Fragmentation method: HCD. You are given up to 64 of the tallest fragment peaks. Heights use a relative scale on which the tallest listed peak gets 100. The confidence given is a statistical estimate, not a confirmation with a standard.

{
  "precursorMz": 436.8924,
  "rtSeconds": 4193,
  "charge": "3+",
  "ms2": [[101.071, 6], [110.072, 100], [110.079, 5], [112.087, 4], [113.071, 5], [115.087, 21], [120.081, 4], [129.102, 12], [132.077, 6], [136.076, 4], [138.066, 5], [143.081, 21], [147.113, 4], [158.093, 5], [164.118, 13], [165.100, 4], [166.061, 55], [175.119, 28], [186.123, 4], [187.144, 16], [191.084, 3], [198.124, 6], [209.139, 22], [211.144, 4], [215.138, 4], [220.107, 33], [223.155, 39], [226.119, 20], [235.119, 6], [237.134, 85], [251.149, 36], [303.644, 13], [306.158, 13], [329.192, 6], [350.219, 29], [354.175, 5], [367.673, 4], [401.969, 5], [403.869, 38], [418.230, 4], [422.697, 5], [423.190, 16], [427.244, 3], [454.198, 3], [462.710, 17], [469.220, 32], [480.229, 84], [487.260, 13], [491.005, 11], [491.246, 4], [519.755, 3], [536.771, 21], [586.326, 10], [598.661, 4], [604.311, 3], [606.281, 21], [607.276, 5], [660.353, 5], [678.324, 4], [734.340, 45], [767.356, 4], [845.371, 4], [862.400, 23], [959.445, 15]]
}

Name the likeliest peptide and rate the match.
VHLPQGAHYMR
Chance of being right: 99%

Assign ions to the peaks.
Imm-Q 101.071
Imm-H 110.072
Imm-R-17 112.087
Imm-Y 136.076
y1-17 158.093
y1 175.119
PQ-28 internal 198.124
a2 209.139
LP internal 211.144
HL-28 internal 223.155
PQ internal 226.119
b2 237.134
HL internal 251.149
y4^2 303.644
y2 306.158
b3 350.219
PQGA internal 354.175
y6^2 367.673
y10^3 403.869
y7-17^2 423.190
y3 469.220
y8^2 480.229
y9^2 536.771
y4 606.281
y6 734.340
y7-17 845.371
y7 862.400
y8 959.445